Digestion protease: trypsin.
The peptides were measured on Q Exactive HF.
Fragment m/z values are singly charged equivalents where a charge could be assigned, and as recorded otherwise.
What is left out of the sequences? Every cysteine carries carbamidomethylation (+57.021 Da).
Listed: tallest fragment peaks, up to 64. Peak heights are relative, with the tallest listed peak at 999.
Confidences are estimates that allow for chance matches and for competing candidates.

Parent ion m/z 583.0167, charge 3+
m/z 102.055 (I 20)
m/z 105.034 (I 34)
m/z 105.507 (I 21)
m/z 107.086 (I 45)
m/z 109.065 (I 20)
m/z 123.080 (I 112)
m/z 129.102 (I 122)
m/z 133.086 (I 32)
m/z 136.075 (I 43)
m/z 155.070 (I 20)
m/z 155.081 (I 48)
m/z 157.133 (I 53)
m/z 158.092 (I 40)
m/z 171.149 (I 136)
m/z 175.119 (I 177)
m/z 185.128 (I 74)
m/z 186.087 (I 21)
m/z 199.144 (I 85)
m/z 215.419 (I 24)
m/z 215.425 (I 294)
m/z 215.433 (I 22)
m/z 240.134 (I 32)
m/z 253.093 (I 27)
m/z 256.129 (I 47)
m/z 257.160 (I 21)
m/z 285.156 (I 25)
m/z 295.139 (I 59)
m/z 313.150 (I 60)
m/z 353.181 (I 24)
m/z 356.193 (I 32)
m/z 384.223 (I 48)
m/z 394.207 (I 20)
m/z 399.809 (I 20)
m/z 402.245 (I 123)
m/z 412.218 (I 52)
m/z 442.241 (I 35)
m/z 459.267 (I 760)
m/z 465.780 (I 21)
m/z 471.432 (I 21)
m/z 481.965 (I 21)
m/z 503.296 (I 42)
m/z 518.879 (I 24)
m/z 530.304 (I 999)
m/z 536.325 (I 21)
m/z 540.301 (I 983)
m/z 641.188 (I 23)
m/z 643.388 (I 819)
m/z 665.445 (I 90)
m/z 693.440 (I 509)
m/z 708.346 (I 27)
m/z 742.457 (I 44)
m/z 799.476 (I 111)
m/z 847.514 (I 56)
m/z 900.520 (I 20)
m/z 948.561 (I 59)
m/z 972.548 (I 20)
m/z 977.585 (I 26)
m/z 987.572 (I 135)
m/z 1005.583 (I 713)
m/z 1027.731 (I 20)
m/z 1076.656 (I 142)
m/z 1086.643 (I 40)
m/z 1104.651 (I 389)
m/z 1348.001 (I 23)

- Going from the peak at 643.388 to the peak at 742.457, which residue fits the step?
  Between the peaks lies a gap of 99.069, matching valine (V), for which the residue mass is 99.068.

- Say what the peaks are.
  530.304 is y6, 643.388 is y7, 459.267 is y5, 1005.583 is b11, 693.440 is b7, 1104.651 is b12, 175.119 is y1, 1076.656 is a12, 171.149 is a2, 987.572 is b11-H2O, 402.245 is y4, 799.476 is y9, 665.445 is a7, 199.144 is b2, 185.128 is int. IA, 313.150 is int. PGTG, 948.561 is b10, 847.514 is b9, 157.133 is int. IA-CO, 412.218 is int. PGTGV, 155.081 is int. PG, 256.129 is int. PGT, 742.457 is y8, 503.296 is b11^2, 1086.643 is b12-H2O, 158.092 is y1-NH3, 442.241 is y5-NH3, 240.134 is int. PAA, 977.585 is a11, 285.156 is int. GGAV, 257.160 is y2-NH3, 465.780 is b10-H2O^2, 186.087 is int. AGG, 900.520 is y10, 394.207 is int. PAAPG

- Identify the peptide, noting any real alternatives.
  - VVVRPAAPGTGVIAGGAVR: 0.99

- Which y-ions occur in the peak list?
  y1, y4, y5, y6, y7, y8, y9 and y10.

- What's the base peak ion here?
  The peak at m/z 530.304 is y6: the last 6 residues (AGGAVR), charge 1+.

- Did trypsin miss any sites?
  It has none.

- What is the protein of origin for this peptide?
  Small ribosomal subunit protein uS5 (rpsE, P73304), residues 101 to 119.